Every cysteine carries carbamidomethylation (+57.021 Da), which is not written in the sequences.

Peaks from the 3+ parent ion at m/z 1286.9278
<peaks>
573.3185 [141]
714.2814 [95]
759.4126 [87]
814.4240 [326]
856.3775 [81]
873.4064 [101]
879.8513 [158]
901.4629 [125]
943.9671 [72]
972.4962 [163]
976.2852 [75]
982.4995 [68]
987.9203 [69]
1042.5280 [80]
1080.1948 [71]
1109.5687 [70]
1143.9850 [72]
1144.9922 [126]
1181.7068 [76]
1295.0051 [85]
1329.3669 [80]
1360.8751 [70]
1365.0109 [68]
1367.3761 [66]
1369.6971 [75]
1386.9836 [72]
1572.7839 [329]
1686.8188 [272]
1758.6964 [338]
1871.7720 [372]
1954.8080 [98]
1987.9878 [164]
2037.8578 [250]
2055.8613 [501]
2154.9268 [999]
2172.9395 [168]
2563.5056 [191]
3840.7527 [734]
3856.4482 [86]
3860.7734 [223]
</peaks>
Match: (-17.03)-QGTCHFFANEYSFWLTTVNPDLQFASGPSPDTLK 90%
Modifications: cyclisation to pyroglutamate on the N-terminus
Formula: C177H248N42O54S
Error: -1.5 ppm
Bond coverage: 9 of 33
Protein match: Collagen alpha-4(IV) chain (Col4a4, Q9QZR9)
Residues: 1630-1663
Residues the ladder does not order: Q1-W14, T17-V18, P20-F24, G27-S29, P30-K34
Peak annotations: y5 = 573.3185, y8 = 814.4240, b14++ = 879.8513, y9 = 901.4629, y18++ = 943.9671, y10 = 972.4962, y20-NH3++ = 1042.5280, b19++ = 1143.9850, y15 = 1572.7839, y16 = 1686.8188, b14 = 1758.6964, b15 = 1871.7720, b16-H2O = 1954.8080, y19 = 1987.9878, b17-H2O = 2055.8613, b18-H2O = 2154.9268, b18 = 2172.9395

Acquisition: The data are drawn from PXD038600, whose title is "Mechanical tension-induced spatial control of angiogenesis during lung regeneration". The analysed material came from Mus musculus. The sample: strain: C57BL/6; material: lung; extract: extracellular matrix. Digestion of the proteins employed trypsin. Instrument of acquisition: Q Exactive HF.